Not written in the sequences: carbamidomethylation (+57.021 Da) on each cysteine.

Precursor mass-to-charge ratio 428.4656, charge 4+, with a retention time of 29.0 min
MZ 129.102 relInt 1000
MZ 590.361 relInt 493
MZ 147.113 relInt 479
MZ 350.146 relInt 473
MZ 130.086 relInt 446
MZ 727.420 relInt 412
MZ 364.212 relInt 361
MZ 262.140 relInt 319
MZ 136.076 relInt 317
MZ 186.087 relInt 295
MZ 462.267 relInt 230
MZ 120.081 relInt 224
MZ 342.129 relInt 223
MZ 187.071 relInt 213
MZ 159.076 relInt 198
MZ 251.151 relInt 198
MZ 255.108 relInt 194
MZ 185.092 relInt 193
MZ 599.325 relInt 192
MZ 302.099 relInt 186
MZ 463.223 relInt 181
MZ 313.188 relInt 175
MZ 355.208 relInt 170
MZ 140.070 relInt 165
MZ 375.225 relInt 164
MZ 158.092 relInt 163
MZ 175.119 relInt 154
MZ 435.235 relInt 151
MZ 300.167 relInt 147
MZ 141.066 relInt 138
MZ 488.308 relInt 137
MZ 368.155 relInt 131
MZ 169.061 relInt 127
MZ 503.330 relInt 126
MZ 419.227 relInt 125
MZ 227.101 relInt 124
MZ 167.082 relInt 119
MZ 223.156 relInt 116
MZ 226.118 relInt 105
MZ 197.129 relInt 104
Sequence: NASPEDADAIHSSIRK
Chance of being right: 90%
Could also be: none
Modifications: none; Elemental formula: C70H115N23O27; Calculated monoisotopic mass: 1709.8333 Da; Precursor mass error: +0.0 ppm; Matched intensity: 49%; Bond coverage: 5 of 15; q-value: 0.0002; From protein: Triosephosphate isomerase (tpiA, Q73NB9); Organism: Treponema denticola; Residues whose order the peaks leave open: N1-A2, S3-I10, S13-R15
Peak labels: 147.113 y1 | 503.330 y4 | 590.361 y5 | 727.420 y6 | 364.212 y6^2 | 186.087 b2 | 129.102 y1-H2O | 130.086 y1-NH3 | 355.208 y6-H2O^2 | 169.061 b2-NH3 | 255.108 b3-H2O | 158.092 a2 | 302.099 DAD internal | 342.129 PED internal

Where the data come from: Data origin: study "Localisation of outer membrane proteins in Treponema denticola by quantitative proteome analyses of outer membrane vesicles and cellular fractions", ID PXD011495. Origin (species): Treponema denticola ATCC 35405. Sample conditions: strain: ATCC 35405. Enzymatic digestion was performed using trypsin. Measurements were performed with Q Exactive as the instrument.